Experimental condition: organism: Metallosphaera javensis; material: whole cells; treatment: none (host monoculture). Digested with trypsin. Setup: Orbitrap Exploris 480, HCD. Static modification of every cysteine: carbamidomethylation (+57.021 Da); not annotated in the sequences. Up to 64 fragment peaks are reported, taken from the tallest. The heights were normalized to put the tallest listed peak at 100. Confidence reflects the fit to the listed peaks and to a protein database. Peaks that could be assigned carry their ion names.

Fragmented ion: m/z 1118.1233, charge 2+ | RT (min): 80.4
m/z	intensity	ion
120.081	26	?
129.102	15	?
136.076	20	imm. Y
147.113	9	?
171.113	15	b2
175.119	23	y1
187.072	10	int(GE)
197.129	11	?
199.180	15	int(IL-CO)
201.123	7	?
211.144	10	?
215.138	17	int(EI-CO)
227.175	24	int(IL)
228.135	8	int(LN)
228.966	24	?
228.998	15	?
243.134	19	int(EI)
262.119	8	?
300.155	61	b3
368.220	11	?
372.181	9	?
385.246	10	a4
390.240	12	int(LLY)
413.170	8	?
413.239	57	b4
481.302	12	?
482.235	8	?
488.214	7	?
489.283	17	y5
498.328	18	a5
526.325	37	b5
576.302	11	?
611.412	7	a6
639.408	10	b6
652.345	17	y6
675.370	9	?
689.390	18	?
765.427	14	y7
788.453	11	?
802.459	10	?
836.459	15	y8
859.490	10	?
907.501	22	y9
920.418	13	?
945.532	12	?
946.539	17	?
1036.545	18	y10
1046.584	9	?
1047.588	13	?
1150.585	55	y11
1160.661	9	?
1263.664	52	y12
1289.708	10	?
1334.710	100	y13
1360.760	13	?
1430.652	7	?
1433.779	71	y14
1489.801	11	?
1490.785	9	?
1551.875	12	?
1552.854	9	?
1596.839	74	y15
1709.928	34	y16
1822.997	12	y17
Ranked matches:
* IGEILLYVALNEAALYGSVAR, probability 0.99
Formula: C103H167N25O30 | Precursor mass error: +0.4 ppm | Share of listed intensity explained: 69% | Cleavages seen: 16 of 20 | Measured neutral mass: 2234.232 Da | Order not shown by the fragments: I1-G2, G17-A20